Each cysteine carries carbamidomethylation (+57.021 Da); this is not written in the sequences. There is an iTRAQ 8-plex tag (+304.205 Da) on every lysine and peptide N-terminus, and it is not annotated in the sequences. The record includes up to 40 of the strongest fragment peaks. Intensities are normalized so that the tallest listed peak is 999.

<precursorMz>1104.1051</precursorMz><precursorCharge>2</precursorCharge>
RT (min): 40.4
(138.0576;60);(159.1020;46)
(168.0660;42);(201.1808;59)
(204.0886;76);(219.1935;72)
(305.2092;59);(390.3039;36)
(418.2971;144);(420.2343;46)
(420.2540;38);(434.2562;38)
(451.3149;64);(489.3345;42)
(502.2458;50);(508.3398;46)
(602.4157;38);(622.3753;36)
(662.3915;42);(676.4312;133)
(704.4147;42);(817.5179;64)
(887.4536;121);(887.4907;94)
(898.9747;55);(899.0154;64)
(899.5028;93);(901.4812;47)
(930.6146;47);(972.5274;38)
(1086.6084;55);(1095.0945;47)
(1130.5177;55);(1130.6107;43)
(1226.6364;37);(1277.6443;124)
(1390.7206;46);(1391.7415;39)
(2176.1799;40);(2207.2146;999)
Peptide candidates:
  LSAQLIFGADSPAIQESR	0.60
  another sequence or form	0.40
Measured neutral mass: 2206.196 Da
Ions assigned:
a1	390.3039
b1	418.2971
a4	676.4312
b4	704.4147
b5	817.5179
y8	887.4536
parent-H2O 2+	1095.0945
y13	1390.7206

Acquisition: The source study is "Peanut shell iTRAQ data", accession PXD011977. The sample was obtained from Arachis hypogaea. Conditions of this sample: run type: fraction series; material: shell; extract: high-pH reversed-phase peptide fraction; itraq channels: mixed treatment conditions. The protease here was trypsin. Measurements were performed with TripleTOF 5600 as the instrument.